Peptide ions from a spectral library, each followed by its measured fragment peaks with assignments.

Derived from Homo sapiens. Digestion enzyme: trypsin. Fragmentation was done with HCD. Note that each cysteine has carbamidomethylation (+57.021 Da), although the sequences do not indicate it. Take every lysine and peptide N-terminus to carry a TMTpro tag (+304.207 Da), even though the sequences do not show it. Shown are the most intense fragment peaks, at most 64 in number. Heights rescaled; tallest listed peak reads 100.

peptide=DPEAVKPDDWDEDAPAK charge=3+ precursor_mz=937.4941
230.171/23
232.178/5
233.181/10
298.139/6 (int(PEA))
305.216/22 (cleaved tag)
362.237/4
388.289/14
419.241/5
420.242/100 (b(1))
451.321/29 (y(1))
475.321/8
522.357/7 (y(2))
574.387/6
603.416/4 (int(AVK))
610.880/6
619.344/4
619.410/73 (y(3))
624.876/17 (b(6) 2+)
646.337/17 (b(3))
661.401/5
690.447/49 (y(4))
703.433/11
717.372/18 (b(4))
730.919/4 (b(8) 2+)
731.422/9
760.420/4 (int(KPDD))
774.489/8
788.432/14 (b(9) 2+)
805.475/10 (y(5))
816.441/17 (b(5))
822.502/4
829.510/19 (int(PEAVK))
850.502/9
851.501/9
873.284/4
909.541/5
910.539/5
934.516/12 (y(6))
939.483/8
998.523/7
1049.541/5 (y(7))
1061.019/4 (b(13) 2+)
1061.515/17
1087.611/5
1088.611/5
1089.610/6
1091.616/4
1092.620/5
1093.621/5
1097.034/8
1156.616/6
1196.124/5 (y(16) 2+)
1196.619/18
1235.620/12 (y(8))
1248.752/5 (b(6))
1306.595/4
1325.678/8
1327.672/6
1350.652/5 (y(9))
1351.654/6 (y(9) isotope)
1545.726/4
1562.730/15 (y(11))
1563.728/22 (y(11) isotope)
1702.803/6
Posterior probability: 0.99